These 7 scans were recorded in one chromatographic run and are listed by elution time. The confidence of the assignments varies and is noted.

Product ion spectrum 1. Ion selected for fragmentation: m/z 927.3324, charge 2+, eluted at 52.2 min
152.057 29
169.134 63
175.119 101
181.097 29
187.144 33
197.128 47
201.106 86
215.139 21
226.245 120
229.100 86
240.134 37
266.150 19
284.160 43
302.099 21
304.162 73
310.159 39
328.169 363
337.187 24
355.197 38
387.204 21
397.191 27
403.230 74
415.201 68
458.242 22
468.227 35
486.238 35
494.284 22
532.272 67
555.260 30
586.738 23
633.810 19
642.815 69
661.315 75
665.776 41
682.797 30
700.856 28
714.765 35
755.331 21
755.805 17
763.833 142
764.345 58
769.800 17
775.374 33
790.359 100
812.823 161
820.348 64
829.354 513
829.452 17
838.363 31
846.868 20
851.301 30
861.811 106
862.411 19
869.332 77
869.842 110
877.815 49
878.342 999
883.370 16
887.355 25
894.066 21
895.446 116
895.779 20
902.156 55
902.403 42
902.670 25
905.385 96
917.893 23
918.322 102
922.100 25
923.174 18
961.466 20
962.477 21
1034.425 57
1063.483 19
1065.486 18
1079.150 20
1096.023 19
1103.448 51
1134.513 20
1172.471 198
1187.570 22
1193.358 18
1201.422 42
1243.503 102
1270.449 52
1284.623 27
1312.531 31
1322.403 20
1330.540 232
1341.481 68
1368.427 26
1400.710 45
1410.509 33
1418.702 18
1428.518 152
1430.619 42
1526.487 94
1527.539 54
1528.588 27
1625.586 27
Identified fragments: {"precursor-H3PO4²⁺": 878.342, "b3": 328.169, "y14-H3PO4²⁺": 812.823, "y12-H3PO4": 1428.518, "y14²⁺": 861.811, "precursor-H2O²⁺": 918.322, "y1": 175.119, "y6": 790.359, "y7": 905.385, "y12": 1526.487, "b2": 229.100, "a2": 201.106, "y5": 661.315, "y3": 403.230, "y2": 304.162, "y11-H3PO4": 1341.481, "b4": 415.201, "y4": 532.272, "int. PV-CO": 169.134, "y8": 1034.425, "y10-H3PO4": 1270.449, "y9-H3PO4": 1103.448, "int. PV": 197.128, "int. PVS": 284.160, "y9": 1201.422, "b3-H2O": 310.159, "int. PVSA": 355.197, "b5": 486.238, "y12-H3PO4²⁺": 714.765, "b5-H2O": 468.227, "b8-H3PO4": 851.301, "b6-H3PO4": 555.260, "b4-H2O": 397.191, "y10": 1368.427, "a5": 458.242, "a4": 387.204, "int. PVS-H2O": 266.150, "b10": 1193.358}
Candidate sequences:
- MPVSAS[+79.9663]S[+79.9663]EDEEEVER, 99%
Calculated mass: 1852.6475 Da | Matched intensity: 53% | Backbone bonds with an ion: 14 of 14 | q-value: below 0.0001

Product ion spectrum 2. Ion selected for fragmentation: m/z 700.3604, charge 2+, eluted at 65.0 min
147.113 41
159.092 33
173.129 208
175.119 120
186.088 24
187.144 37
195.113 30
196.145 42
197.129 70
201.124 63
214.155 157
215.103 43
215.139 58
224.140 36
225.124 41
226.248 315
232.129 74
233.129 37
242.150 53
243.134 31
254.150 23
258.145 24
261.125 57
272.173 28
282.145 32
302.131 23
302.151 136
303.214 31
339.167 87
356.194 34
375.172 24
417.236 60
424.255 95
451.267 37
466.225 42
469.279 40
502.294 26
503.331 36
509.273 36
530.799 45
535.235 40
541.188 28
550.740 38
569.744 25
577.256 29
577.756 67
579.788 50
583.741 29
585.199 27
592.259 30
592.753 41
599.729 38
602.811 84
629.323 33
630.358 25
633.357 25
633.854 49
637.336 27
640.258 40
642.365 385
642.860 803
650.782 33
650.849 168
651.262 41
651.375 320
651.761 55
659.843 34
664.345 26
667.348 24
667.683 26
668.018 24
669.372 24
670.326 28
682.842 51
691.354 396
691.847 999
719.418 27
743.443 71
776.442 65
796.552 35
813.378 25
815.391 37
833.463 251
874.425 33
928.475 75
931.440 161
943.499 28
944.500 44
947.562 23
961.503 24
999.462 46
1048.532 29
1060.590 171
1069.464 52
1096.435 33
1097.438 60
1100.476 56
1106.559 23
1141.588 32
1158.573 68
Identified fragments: {"precursor-NH3²⁺": 691.847, "precursor-H2O²⁺": 691.354, "precursor-H3PO4²⁺": 651.375, "y8-H3PO4": 833.463, "int. TV-CO": 173.129, "y11-H3PO4": 1060.590, "y8": 931.440, "a2": 214.155, "y1": 175.119, "b4-NH3": 339.167, "y11": 1158.573, "y7-H3PO4": 776.442, "int. TV": 201.124, "y8-H3PO4²⁺": 417.236, "b2": 242.150, "y11²⁺": 579.788, "y11-H3PO4²⁺": 530.799, "y8²⁺": 466.225, "b2-NH3": 225.124, "b5": 469.279, "b5-H2O": 451.267, "b2-H2O": 224.140, "y4": 503.331, "b6-NH3": 509.273, "b4": 356.194, "y7": 874.425, "b3-NH3": 282.145, "y2": 303.214, "y5": 670.326, "y6-H3PO4": 719.418}
Candidate sequences:
- QLGGIGGFS[+79.9663]TVKR, 95%
Calculated mass: 1398.7021 Da | Matched intensity: 46% | Backbone bonds with an ion: 8 of 12 | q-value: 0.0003

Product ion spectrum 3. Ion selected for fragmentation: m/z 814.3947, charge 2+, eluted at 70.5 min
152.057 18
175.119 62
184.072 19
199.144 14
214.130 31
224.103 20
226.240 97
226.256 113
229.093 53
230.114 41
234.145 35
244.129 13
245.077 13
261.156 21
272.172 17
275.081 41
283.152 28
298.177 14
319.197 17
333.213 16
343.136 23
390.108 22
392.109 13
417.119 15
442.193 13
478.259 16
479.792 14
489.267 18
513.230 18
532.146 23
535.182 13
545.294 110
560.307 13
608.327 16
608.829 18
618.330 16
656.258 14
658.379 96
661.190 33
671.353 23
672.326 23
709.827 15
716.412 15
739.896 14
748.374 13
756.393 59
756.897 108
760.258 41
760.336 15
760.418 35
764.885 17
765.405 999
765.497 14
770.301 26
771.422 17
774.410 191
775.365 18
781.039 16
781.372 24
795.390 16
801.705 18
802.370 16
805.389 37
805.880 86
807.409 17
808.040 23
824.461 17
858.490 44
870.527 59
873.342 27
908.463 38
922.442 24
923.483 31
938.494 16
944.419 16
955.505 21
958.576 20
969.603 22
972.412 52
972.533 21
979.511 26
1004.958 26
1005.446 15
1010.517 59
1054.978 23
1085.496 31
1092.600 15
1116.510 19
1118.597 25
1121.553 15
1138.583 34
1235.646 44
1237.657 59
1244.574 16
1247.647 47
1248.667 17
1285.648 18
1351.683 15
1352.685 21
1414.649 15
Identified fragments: {"precursor-H3PO4²⁺": 765.405, "precursor-NH3²⁺": 805.880, "y1": 175.119, "y11": 1247.647, "y8": 858.490, "precursor-H2O²⁺": 805.389, "b2": 214.130, "b3-H3PO4": 283.152, "b6": 770.301, "b6-H3PO4": 672.326, "y9": 972.533, "y9-NH3": 955.505, "y9-NH3²⁺": 478.259, "y12": 1414.649, "b5": 656.258}
Candidate sequences:
- RGS[+79.9663]FQNPSVMAVVR, 90%
Calculated mass: 1626.7702 Da | Matched intensity: 36% | Backbone bonds with an ion: 5 of 13 | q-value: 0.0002

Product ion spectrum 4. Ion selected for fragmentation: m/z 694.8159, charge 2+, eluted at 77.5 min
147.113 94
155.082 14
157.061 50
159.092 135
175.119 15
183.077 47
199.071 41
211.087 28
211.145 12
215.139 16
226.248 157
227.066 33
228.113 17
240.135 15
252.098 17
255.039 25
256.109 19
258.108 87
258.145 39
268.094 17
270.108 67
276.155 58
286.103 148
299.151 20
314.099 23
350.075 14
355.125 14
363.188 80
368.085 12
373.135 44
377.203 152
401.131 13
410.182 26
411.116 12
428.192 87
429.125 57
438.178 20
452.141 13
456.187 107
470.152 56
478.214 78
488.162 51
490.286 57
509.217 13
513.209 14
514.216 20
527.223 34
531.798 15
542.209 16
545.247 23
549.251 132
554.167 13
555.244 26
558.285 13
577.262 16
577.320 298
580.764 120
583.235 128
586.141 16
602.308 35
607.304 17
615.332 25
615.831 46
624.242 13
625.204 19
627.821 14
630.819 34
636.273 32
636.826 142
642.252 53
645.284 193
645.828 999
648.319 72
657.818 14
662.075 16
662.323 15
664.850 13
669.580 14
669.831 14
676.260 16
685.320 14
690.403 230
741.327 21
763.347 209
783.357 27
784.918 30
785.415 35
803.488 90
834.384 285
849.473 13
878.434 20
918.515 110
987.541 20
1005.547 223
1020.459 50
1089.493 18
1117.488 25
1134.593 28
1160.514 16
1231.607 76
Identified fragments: {"precursor-H3PO4²⁺": 645.828, "y5": 577.320, "y6": 690.403, "y9": 1005.547, "y3": 377.203, "b3-H3PO4": 286.103, "y8": 918.515, "y1": 147.113, "y7": 803.488, "y2": 276.155, "y4": 490.286, "b5-H3PO4": 488.162, "b2-H3PO4": 157.061, "b4-H3PO4": 373.135, "y2-H2O": 258.145, "y11-H3PO4²⁺": 602.308, "y10": 1134.593, "b2": 255.039, "y9-H2O": 987.541, "b5": 586.141, "int. IT": 215.139}
Candidate sequences:
- SS[+79.9663]ESDLLSITEK, 80%
- S[+79.9663]SESDLLSITEK, 20%

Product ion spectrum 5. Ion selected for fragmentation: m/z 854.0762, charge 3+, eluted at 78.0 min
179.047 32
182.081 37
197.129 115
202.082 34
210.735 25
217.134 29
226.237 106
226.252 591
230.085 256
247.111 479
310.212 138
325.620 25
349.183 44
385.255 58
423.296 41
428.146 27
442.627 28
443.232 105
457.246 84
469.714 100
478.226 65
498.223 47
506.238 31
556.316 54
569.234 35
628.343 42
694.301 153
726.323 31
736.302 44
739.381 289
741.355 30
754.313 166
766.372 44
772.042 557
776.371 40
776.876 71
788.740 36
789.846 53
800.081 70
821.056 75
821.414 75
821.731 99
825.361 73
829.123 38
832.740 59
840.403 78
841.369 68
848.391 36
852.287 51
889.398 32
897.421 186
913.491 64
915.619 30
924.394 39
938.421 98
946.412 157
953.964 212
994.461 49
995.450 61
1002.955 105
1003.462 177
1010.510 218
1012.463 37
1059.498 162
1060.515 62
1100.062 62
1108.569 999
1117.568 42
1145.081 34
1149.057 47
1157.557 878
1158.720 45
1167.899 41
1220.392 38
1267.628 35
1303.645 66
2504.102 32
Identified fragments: {"y20-H3PO4²⁺": 1108.569, "y20²⁺": 1157.557, "y20³⁺": 772.042, "b2": 247.111, "y18-H3PO4²⁺": 1010.510, "y17-H3PO4²⁺": 953.964, "y16-H3PO4²⁺": 897.421, "y17²⁺ isotope": 1003.462, "y18²⁺": 1059.498, "y16²⁺": 946.412, "int. PVI": 310.212, "int. PV": 197.129, "y17²⁺": 1002.955, "b4": 443.232, "y8-H3PO4²⁺": 457.246, "y15-H3PO4²⁺": 840.403, "precursor-H3PO4³⁺": 821.414, "y21³⁺": 821.056, "y14²⁺": 825.361, "y14-H3PO4²⁺ isotope": 776.876, "y8-H3PO4": 913.491, "precursor-CH4SO³⁺": 832.740, "b5": 556.316, "y13²⁺": 789.846, "y3": 349.183, "y6-H3PO4": 628.343, "int. PVIL": 423.296, "y14-H3PO4²⁺": 776.371, "y15²⁺": 889.398, "y8²⁺": 506.238, "y6": 726.323}
Candidate sequences:
- VM[+15.9949]PVILNQASTTYDERPLS[+79.9663]SSR, 80%

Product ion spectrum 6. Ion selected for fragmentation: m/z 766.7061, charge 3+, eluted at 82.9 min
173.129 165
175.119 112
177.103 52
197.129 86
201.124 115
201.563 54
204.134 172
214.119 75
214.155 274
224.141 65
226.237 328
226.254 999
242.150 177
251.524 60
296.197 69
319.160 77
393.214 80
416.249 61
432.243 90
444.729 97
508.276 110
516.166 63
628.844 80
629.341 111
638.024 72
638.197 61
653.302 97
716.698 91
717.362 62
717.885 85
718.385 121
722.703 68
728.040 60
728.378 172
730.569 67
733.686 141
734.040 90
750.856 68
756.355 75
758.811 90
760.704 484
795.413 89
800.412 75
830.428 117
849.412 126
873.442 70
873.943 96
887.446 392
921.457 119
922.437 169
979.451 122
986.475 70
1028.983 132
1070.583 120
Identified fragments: {"precursor-H2O³⁺": 760.704, "y8": 887.446, "a2": 214.155, "b2": 242.150, "y2": 204.134, "y16²⁺": 922.437, "y18²⁺": 1028.983, "y17²⁺": 979.451, "y11²⁺ isotope": 629.341, "y9²⁺": 508.276, "y17³⁺": 653.302, "y16-H3PO4²⁺ isotope": 873.943, "y4": 432.243, "precursor-H3PO4³⁺": 734.040, "y14²⁺": 795.413, "y11²⁺": 628.844, "y3": 319.160, "y16-H3PO4²⁺": 873.442, "b2-H2O": 224.141}
Candidate sequences:
- QLVNSS[+79.9663]FADLQKPQTELDGK, 50%
- QLVNS[+79.9663]SFADLQKPQTELDGK, 45%

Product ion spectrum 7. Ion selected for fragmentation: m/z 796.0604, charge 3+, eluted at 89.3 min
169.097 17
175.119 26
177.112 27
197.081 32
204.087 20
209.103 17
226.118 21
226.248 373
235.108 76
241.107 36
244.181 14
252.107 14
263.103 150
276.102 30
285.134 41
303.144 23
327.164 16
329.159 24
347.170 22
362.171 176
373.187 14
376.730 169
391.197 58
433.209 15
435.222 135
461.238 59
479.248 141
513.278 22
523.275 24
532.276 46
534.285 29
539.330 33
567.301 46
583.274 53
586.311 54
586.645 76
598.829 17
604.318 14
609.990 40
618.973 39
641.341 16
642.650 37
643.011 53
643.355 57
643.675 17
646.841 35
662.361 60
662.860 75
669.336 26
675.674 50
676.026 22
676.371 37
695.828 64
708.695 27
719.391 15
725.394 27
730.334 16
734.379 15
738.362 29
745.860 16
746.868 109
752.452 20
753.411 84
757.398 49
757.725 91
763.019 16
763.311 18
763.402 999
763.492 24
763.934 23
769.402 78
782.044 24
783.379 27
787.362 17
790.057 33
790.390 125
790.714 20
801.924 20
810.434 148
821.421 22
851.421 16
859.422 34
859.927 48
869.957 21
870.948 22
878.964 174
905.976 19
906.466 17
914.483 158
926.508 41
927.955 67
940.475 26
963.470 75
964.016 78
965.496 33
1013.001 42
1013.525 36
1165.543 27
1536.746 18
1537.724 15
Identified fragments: {"precursor-H3PO4³⁺": 763.402, "b3": 362.171, "y17-H3PO4²⁺": 878.964, "y7²⁺": 376.730, "y18-H3PO4²⁺": 914.483, "b2": 263.103, "y16-H3PO4²⁺": 810.434, "precursor-NH3³⁺": 790.390, "y15-H3PO4²⁺": 753.411, "y19-H3PO4²⁺": 964.016, "a2": 235.108, "y13²⁺ isotope": 662.860, "y18²⁺": 963.470, "y17²⁺": 927.955, "y13²⁺": 662.361, "b4": 461.238, "y19³⁺": 675.674, "y16²⁺ isotope": 859.927, "b5": 532.276, "y19²⁺": 1013.001, "y16²⁺": 859.422, "y5": 539.330, "precursor-H2O³⁺": 790.057, "b7": 783.379, "y20³⁺": 708.695, "y1": 175.119, "b6": 669.336, "int. DGR": 329.159, "y7": 752.452, "b15-H3PO4": 1536.746, "int. AP": 169.097, "int. AH": 209.103, "y14²⁺": 745.860, "a6": 641.341, "int. HN": 252.107}
Candidate sequences:
- DFVVAHNLS[+79.9663]GALQSDGRPVAPR, 90%
- DFVVAHNLSGALQS[+79.9663]DGRPVAPR, 5%
Calculated mass: 2385.1591 Da | Matched intensity: 55% | Backbone bonds with an ion: 11 of 21 | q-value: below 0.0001

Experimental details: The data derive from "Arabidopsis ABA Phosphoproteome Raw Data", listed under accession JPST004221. Species sampled: Arabidopsis thaliana. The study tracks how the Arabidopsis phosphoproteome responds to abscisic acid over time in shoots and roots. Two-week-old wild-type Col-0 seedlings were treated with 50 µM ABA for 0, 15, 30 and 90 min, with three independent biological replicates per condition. Sample details: strain: Col-0; genotype: wild type; material: root; treatment: abscisic acid (ABA); dose: 50 µM; time: 0 min; extract: phosphopeptide enrichment (HAMMOC). The peptides come from proteins digested with trypsin. Fragment spectra were generated by HCD and measured on Q Exactive.